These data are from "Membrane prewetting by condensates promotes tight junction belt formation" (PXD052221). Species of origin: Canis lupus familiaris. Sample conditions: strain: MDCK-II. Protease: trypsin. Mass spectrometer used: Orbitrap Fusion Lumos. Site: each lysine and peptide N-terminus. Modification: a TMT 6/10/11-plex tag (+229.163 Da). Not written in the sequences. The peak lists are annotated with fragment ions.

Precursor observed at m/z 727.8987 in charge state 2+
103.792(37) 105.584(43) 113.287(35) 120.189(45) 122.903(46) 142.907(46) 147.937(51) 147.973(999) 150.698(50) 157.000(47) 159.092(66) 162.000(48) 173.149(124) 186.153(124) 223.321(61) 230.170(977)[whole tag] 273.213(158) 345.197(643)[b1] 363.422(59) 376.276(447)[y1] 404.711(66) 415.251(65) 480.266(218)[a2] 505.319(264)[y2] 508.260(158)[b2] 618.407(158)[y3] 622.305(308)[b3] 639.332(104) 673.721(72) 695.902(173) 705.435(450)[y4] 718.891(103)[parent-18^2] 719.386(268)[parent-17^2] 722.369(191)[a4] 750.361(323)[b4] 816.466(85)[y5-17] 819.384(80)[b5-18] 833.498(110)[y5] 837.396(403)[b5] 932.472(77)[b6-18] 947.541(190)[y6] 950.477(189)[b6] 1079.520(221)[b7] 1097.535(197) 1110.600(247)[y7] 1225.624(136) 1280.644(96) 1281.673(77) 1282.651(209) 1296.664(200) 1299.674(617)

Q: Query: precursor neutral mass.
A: 1453.783 Da, i.e. (m/z − 1.00728) × 2.

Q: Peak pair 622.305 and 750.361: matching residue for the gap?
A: The two peaks differ by 128.056; this matches glutamine (Q), residue mass 128.059.

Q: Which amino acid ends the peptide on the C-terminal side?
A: Lysine [K].

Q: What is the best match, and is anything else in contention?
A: DYNQSLEK
Probability correct: 0.99

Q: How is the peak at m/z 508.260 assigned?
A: m/z 508.260 is due to b2, that is, the first 2 residues (DY), charge 1+.